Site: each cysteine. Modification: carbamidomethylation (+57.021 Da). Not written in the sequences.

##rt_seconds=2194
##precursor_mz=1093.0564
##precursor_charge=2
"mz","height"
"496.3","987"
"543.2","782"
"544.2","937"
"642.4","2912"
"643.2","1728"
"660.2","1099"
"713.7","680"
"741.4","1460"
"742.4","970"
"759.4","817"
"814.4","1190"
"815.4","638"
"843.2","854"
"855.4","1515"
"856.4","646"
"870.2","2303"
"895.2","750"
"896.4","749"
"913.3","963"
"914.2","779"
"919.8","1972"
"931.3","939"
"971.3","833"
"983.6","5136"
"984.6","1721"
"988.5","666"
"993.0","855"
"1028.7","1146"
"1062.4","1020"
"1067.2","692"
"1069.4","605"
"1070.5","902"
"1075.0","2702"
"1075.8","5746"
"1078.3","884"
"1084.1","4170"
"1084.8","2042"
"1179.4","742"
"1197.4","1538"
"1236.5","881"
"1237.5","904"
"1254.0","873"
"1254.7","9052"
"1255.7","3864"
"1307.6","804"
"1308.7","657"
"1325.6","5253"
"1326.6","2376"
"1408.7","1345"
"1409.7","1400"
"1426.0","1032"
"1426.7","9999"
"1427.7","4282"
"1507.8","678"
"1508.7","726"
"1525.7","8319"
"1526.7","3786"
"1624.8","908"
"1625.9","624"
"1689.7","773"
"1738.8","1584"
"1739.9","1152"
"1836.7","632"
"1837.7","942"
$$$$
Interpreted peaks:
- 496.3: y4
- 543.2: b5-H2O
- 544.2: b5-NH3
- 642.4: b6-H2O
- 660.2: b6
- 741.4: y6 or b7-H2O
- 759.4: b7
- 855.4: y7
- 856.4: y7 13C
- 870.2: y16++
- 913.3: b9-H2O
- 919.8: y17++
- 931.3: b9
- 983.6: y8
- 984.6: y8 13C
- 988.5: b10
- 993.0: y18++
- 1028.7: y19++
- 1069.4: b11-H2O
- 1070.5: b11-NH3
- 1084.1: prec-H2O++
- 1197.4: y10
- 1237.5: y11-NH3
- 1254.7: y11
- 1255.7: y11 13C
- 1307.6: y12-H2O
- 1325.6: y12
- 1326.6: y12 13C
- 1408.7: y13-H2O
- 1409.7: y13-NH3
- 1426.7: y13
- 1427.7: y13 13C
- 1507.8: y14-H2O
- 1508.7: y14-NH3
- 1525.7: y14
- 1526.7: y14 13C
- 1624.8: y15
- 1625.9: y15 13C
- 1689.7: b16
- 1738.8: y16
- 1739.9: y16 13C
- 1836.7: b17
- 1837.7: y17
Candidate peptides:
1. EAFVNVVTAGVDKNNMFTTK	99%
Mods: none
Theoretical neutral mass: 2184.0885 Da
Cleavages seen: 14 of 19
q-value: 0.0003
Residues the ladder does not order: V11-D12, N14-M16, T18-K20

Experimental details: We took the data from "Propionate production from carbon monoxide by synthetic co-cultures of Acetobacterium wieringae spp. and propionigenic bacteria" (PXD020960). Species in the dataset: Acetobacterium wieringae and Anaerotignum neopropionicum DSM 3847. Sample conditions: strain: Acetobacterium wieringae strain JM + Anaerotignum neopropionicum DSM 3847; material: cell pellet; treatment: carbon monoxide with 20 mM acetate; medium: basal medium with 1 mM formate, 0.1 g/L yeast extract, 20 mM acetate, CO/N2/CO2 (50:30:20) headspace; time: day 4; extract: SDS lysate, in-gel trypsin digest; fraction: gel slice 1. Digestion enzyme: trypsin. Run on LTQ Orbitrap, fragmented with CID. Fragment tolerance: 0.5 m/z.